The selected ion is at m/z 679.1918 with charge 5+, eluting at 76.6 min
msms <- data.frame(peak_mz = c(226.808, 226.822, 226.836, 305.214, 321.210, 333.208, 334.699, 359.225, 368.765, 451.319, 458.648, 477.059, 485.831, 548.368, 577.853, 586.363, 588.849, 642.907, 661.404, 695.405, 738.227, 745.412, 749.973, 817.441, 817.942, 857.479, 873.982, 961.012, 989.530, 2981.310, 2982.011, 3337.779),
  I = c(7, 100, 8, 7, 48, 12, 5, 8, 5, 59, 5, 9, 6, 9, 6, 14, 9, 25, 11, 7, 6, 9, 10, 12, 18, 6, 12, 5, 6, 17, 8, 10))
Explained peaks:
451.319 y1
485.831 y3^2+
586.363 y5^2+
642.907 y6^2+
749.973 y8^2+
588.849 b5^2+
695.405 b7^2+
817.441 b9^2+
873.982 b10^2+
577.853 y5-NH3^2+
305.214 cleaved tag
817.942 b9^2+ iso1
Proposed peptides:
  [+304.2071]-PNNK[+304.2071]NVNDELM[+15.9949]TLLNSSK[+304.2071]K[+304.2071] (confident, 99%)
Mods: a TMTpro tag on the N-terminus, a TMTpro tag on K4, oxidation on M11, a TMTpro tag on K18 and a TMTpro tag on K19
Elemental formula: C122[13C]28H255N31[15N]8O45S
Calculated mass: 3390.9287 Da
Precursor error: -1.8 ppm
Share of listed intensity explained: 39%
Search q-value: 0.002
Source protein: Iron-containing redox enzyme family protein (Bd2464, Q6MKD5)
Location: 2-20
Residues whose order the peaks leave open: P1-N5, V6-N7, D8-E9, T12-L13, N15-S16, S17-K18

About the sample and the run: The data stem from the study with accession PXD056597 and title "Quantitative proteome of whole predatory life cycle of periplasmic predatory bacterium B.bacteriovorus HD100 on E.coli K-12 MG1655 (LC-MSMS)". Species of origin: Bdellovibrio bacteriovorus HD100. Experimental condition: strain: HD100 and K-12 MG1655; material: cell pellet; genotype: wild type; medium: Ca/HEPES buffer. Proteins were cut into peptides with trypsin. The spectra were recorded on Orbitrap Fusion Lumos.